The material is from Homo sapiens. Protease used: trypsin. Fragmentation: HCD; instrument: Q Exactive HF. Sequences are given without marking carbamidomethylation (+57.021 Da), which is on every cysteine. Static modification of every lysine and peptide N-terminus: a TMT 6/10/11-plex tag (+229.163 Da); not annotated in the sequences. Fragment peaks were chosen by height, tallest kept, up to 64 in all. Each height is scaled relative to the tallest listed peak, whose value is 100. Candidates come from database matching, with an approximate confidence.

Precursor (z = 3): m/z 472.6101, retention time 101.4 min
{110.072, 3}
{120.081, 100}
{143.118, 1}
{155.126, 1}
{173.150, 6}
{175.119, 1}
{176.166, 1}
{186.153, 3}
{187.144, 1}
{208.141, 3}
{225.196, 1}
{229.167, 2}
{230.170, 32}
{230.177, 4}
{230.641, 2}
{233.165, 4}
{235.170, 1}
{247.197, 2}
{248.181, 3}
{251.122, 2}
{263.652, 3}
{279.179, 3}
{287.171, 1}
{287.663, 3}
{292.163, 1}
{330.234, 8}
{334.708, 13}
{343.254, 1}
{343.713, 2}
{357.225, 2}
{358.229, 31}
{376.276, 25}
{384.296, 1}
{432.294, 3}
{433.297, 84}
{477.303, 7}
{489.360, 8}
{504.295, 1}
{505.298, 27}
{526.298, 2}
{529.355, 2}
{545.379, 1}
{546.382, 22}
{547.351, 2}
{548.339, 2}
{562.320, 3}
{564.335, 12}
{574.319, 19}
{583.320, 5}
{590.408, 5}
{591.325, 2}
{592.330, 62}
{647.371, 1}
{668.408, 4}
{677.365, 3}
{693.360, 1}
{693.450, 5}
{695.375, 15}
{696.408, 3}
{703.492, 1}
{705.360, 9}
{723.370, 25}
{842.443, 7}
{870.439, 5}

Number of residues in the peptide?
Number of residues: 8.

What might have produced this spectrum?
QFSMFLGK 99%

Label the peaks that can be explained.
120.081,Imm-F
230.170,tag ion
330.234,a1
358.229,b1
376.276,y1
433.297,y2
477.303,a2
505.298,b2
529.355,y3-NH3
546.382,y3
564.335,a3
574.319,b3-H2O
592.330,b3
693.450,y4
695.375,a4
705.360,b4-H2O
723.370,b4
842.443,a5
870.439,b5

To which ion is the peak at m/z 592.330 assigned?
Ion: b3. m/z: 592.330. Corresponds to the first 3 residues (QFS), charge 1+.

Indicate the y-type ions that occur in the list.
y1, y2, y3 and y4.

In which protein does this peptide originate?
Glutathione S-transferase Mu 3 (GSTM3, P21266), residues 141 to 148.